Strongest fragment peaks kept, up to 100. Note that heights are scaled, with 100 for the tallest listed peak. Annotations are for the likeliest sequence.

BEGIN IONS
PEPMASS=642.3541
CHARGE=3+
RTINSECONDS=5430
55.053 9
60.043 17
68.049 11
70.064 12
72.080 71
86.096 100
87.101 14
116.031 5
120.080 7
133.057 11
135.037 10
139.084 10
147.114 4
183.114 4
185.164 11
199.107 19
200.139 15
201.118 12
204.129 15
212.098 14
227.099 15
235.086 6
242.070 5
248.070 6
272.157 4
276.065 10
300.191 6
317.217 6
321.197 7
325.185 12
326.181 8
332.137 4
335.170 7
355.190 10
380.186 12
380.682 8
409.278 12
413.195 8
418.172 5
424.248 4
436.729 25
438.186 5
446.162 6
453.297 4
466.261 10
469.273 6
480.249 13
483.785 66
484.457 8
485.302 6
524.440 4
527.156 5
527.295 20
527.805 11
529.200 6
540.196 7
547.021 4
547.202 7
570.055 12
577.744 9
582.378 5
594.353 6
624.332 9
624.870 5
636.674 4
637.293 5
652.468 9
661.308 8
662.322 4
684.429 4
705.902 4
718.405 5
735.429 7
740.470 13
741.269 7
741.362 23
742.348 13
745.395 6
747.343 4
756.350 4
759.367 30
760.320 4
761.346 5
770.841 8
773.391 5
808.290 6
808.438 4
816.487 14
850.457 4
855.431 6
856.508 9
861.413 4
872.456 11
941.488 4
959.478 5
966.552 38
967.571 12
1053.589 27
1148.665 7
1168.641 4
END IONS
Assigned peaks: 60.043: immonium S; 70.064: immonium P; 72.080: immonium V; 86.096: immonium L/I; 147.114: y1; 199.107: internal PE-CO; 227.099: internal PE; 248.070: a2; 272.157: internal GLT; 276.065: b2; 300.191: y3-NH3; 317.217: y3; 321.197: y6++; 325.185: internal PNL; 418.172: a4; 446.162: b4; 483.785: y9++; 527.295: y10++; 529.200: b5-H2O; 624.870: y12-NH3++; 636.674: precursor-NH3+++; 740.470: y7; 741.362: b7-H2O; 759.367: b7; 816.487: y16-H2O++; 872.456: b8; 941.488: b9-H2O; 959.478: b9; 966.552: y9; 1053.589: y10; 1148.665: y11-H2O
Proposed sequence: DC(+57.02)GLTIVLSPEVPNLIGK [99%]
PTMs: carbamidomethylation on C2; Formula: C85H145N21O27S; Precursor error: +3.4 ppm; Matched intensity: 52%; Backbone bonds with an ion: 9 of 17; Precursor neutral mass: 1924.040 Da

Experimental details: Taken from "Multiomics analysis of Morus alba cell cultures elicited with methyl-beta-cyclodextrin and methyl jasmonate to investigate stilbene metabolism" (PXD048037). The sample under study is from Morus alba. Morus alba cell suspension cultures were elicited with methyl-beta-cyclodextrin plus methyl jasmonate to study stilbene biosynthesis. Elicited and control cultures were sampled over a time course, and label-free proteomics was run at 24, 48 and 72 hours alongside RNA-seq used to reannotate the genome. Recorded for this sample: material: suspension culture cells; extract: total protein, phenol extraction, tryptic digest; time: 24 h. The digest was prepared with trypsin. The spectra come from 6550 iFunnel Q-TOF LC/MS, and fragmentation was by CID.